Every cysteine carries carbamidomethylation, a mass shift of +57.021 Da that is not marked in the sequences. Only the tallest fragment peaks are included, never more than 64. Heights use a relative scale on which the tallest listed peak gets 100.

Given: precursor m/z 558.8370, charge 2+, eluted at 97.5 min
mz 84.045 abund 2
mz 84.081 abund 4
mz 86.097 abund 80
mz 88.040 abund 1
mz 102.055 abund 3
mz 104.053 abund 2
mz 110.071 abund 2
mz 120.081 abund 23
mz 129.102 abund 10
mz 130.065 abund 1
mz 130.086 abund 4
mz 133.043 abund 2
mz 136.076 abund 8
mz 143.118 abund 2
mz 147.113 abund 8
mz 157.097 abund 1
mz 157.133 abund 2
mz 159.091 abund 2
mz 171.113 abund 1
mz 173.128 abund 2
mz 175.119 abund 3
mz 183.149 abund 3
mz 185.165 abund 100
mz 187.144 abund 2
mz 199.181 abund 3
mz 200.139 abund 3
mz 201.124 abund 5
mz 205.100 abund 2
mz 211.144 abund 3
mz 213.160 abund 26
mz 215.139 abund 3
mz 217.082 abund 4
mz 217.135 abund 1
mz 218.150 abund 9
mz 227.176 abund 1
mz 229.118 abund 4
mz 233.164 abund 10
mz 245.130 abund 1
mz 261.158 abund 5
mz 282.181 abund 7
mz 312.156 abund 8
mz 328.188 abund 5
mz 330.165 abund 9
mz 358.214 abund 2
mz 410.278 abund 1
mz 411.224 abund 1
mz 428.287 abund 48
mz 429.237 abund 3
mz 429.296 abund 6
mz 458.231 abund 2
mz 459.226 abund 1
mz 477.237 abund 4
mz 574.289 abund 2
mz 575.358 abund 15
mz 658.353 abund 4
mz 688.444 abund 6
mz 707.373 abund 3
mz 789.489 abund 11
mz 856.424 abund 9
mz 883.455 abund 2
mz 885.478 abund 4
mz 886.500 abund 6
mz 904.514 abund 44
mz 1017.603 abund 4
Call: VIDTLFPIAK - 99%
Formula: C54H89N11O14 | Precursor error: +0.4 ppm | Share of listed intensity explained: 87% | Cleavages seen: 8 of 9 | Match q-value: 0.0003
Matched peaks: 185.165 = a2, 86.097 = Imm-L/I, 428.287 = y4, 904.514 = y8, 213.160 = b2, 120.081 = Imm-F, 575.358 = y5, 789.489 = y7, 129.102 = y1-H2O, 233.164 = int LF-CO, 330.165 = int IDT, 218.150 = y2, 147.113 = y1, 312.156 = int IDT-H2O, 282.181 = int PIA, 886.500 = y8-H2O, 688.444 = y6, 328.188 = b3, 261.158 = int LF, 201.124 = y2-NH3, 84.081 = Imm-K-NH3, 130.086 = y1-NH3, 229.118 = int ID, 1017.603 = y9, 477.237 = int DTLF, 217.082 = int DT, 429.237 = b4, 183.149 = int PI-CO, 215.139 = int TL, 211.144 = int PI, 200.139 = y2-H2O, 187.144 = int TL-CO, 358.214 = int LFP, 245.130 = int FP, 88.040 = Imm-D, 410.278 = y4-H2O, 217.135 = int FP-CO, 411.224 = b4-H2O

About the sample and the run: The peptides come from proteins digested with trypsin.